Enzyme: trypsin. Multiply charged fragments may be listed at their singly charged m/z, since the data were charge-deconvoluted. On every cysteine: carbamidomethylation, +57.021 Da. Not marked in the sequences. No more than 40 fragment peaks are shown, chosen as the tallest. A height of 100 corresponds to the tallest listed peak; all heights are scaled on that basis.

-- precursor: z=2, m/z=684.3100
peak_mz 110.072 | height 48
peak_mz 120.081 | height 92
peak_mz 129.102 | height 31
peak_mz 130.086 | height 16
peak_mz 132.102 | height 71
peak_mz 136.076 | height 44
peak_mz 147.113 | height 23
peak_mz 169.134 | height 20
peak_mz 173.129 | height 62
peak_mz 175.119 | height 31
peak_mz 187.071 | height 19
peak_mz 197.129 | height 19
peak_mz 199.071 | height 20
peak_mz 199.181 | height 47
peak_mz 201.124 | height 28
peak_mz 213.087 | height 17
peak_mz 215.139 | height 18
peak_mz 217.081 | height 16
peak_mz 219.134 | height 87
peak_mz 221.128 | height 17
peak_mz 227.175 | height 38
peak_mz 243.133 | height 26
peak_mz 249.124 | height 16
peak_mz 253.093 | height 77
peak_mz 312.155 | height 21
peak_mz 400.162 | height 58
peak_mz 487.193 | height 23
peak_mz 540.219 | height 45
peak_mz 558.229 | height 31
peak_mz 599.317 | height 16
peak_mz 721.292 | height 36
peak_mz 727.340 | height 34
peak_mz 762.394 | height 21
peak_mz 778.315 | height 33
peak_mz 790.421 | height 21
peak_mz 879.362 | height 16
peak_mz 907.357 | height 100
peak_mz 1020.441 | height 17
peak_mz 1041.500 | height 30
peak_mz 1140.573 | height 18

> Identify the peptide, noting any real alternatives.
DHFSAYGEIESI (0.99)

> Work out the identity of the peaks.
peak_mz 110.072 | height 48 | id imm(H)
peak_mz 120.081 | height 92 | id imm(F)
peak_mz 129.102 | height 31 | id ?
peak_mz 130.086 | height 16 | id ?
peak_mz 132.102 | height 71 | id y1
peak_mz 136.076 | height 44 | id imm(Y)
peak_mz 147.113 | height 23 | id ?
peak_mz 169.134 | height 20 | id ?
peak_mz 173.129 | height 62 | id ?
peak_mz 175.119 | height 31 | id ?
peak_mz 187.071 | height 19 | id internal-GE
peak_mz 197.129 | height 19 | id ?
peak_mz 199.071 | height 20 | id internal-ES-H2O
peak_mz 199.181 | height 47 | id ?
peak_mz 201.124 | height 28 | id y2-H2O
peak_mz 213.087 | height 17 | id ?
peak_mz 215.139 | height 18 | id internal-EI-CO
peak_mz 217.081 | height 16 | id internal-ES
peak_mz 219.134 | height 87 | id y2
peak_mz 221.128 | height 17 | id ?
peak_mz 227.175 | height 38 | id ?
peak_mz 243.133 | height 26 | id internal-EI
peak_mz 249.124 | height 16 | id ?
peak_mz 253.093 | height 77 | id b2
peak_mz 312.155 | height 21 | id ?
peak_mz 400.162 | height 58 | id b3
peak_mz 487.193 | height 23 | id b4
peak_mz 540.219 | height 45 | id b5-H2O
peak_mz 558.229 | height 31 | id b5
peak_mz 599.317 | height 16 | id ?
peak_mz 721.292 | height 36 | id b6
peak_mz 727.340 | height 34 | id ?
peak_mz 762.394 | height 21 | id ?
peak_mz 778.315 | height 33 | id b7
peak_mz 790.421 | height 21 | id ?
peak_mz 879.362 | height 16 | id a8
peak_mz 907.357 | height 100 | id b8
peak_mz 1020.441 | height 17 | id b9
peak_mz 1041.500 | height 30 | id ?
peak_mz 1140.573 | height 18 | id ?

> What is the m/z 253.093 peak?
The peak at m/z 253.093 is assigned to b2, which represents the first 2 residues (DH), charge 1+.

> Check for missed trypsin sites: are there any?
None.